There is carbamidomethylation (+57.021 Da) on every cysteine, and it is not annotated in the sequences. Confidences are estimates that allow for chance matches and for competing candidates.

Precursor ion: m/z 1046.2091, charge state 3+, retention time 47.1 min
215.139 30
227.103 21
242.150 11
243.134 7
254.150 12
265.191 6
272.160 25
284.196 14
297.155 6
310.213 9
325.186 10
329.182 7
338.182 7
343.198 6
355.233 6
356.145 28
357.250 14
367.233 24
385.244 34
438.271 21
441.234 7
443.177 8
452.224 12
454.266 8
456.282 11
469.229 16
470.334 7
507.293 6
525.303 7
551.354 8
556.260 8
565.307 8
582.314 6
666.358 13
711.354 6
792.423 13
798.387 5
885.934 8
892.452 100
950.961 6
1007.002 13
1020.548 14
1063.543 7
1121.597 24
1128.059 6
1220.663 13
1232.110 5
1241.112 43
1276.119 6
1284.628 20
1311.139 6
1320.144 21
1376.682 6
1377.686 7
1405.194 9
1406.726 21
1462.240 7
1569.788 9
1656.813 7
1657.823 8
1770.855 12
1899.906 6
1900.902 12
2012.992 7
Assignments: 892.452 -> y7, 1241.112 -> y21^2+, 385.244 -> b4, 215.139 -> b2, 356.145 -> int. PEE, 272.160 -> int. TIG, 1121.597 -> y9, 367.233 -> b4-H2O, 1320.144 -> y23^2+, 1406.726 -> y12, 227.103 -> int. PE, 1284.628 -> y22^2+, 469.229 -> int. PEEI, 284.196 -> int. IGL, 1020.548 -> y8, 357.250 -> a4, 1220.663 -> y10, 666.358 -> y5, 1007.002 -> y17^2+, 1900.902 -> y16 isotope, 1770.855 -> y15, 254.150 -> int. TIG-H2O, 452.224 -> y3, 242.150 -> int. GLA, 1405.194 -> y25^2+, 310.213 -> b3-H2O, 1569.788 -> y13, 1657.823 -> y14 isotope, 885.934 -> y15^2+, 565.307 -> y4, 551.354 -> b6-H2O, 443.177 -> int. SPEE, 1656.813 -> y14, 329.182 -> int. TIN, 243.134 -> int. EI, 338.182 -> y2, 441.234 -> int. PETI, 2012.992 -> y17, 1063.543 -> y18^2+, 1128.059 -> y19^2+, 1311.139 -> y23-H2O^2+, 711.354 -> int. PEEILE, 1899.906 -> y16, 1376.682 -> y24^2+, 582.314 -> int. PEEIL, 1276.119 -> y22-NH3^2+, 355.233 -> int. IGLA, 1232.110 -> y21-H2O^2+
Rank 1: ITIGLASPEEILENSYGEVTKPETINYR
Match confidence: 99%
Competing matches: none
Molecular formula: C139H222N34O48
Calculated mass: 3135.5976 Da
Error: +2.5 ppm
Backbone bonds with an ion: 22 of 27
Neutral mass: 3135.605 Da
Order taken from the database: I1-T2, P8-E9, G17-E18, P22-E23, Y27-R28

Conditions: For digestion, trypsin was used. Note that the data were acquired on Q Exactive with HCD fragmentation.